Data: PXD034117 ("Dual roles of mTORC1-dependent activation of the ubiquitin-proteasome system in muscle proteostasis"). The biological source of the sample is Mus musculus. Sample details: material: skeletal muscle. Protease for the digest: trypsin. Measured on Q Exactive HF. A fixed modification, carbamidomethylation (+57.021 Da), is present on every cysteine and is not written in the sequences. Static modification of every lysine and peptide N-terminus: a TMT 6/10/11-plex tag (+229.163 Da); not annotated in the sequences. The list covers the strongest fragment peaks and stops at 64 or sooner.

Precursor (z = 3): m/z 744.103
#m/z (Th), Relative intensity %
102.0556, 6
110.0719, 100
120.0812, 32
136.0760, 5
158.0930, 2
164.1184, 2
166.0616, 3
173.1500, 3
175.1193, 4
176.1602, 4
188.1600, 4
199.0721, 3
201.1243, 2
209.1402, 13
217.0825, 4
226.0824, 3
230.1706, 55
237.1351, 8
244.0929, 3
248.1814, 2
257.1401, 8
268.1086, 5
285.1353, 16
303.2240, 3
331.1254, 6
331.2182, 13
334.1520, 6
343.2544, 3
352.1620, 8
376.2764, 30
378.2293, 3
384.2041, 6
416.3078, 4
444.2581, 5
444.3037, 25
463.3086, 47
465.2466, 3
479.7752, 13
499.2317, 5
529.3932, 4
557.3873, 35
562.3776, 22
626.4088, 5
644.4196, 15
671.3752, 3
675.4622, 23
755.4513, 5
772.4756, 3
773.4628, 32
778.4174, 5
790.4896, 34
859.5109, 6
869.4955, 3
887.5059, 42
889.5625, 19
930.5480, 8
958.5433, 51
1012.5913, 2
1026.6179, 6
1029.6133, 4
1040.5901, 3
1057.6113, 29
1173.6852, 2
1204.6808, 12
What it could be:
1. TLISENAVFHVDLVSK (confidence 99%)
Modifications: only the fixed ones | Elemental formula: C96[13C]8H170N22[15N]2O29 | Monoisotopic mass: 2229.2775 Da | Share of listed intensity explained: 92% | Bonds covered: 15 of 15 | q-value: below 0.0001 | From protein: Leucine--tRNA ligase, cytoplasmic (Lars1, Q8BMJ2) | Location: 1141-1156 | Species: Mus musculus | Neutral mass: 2229.287 Da
Fragment annotation: 102.0556 imm. E, 110.0719 imm. H, 120.0812 imm. F, 199.0721 SE-H2O internal, 201.1243 IS internal, 209.1402 HV-CO internal, 217.0825 SE internal, 226.0824 EN-H2O internal, 230.1706 whole tag, 237.1351 HV internal, 244.0929 EN internal, 257.1401 FH-CO internal, 285.1353 FH internal, 303.2240 a1, 331.1254 SEN internal, 331.2182 b1, 352.1620 HVD internal, 376.2764 y1, 384.2041 VFH internal, 416.3078 a2, 444.3037 b2, 463.3086 y2, 465.2466 HVDL internal, 499.2317 FHVD internal, 529.3932 a3, 557.3873 b3, 562.3776 y3, 626.4088 b4-H2O, 644.4196 b4, 671.3752 b10 2+, 675.4622 y4, 755.4513 b5-H2O, 772.4756 y5-H2O, 773.4628 b5, 778.4174 b12 2+, 790.4896 y5, 859.5109 a6, 869.4955 b6-H2O, 887.5059 b6, 889.5625 y6, 930.5480 a7, 958.5433 b7, 1026.6179 y7, 1029.6133 a8, 1040.5901 b8-NH3, 1057.6113 b8, 1173.6852 y8, 1204.6808 b9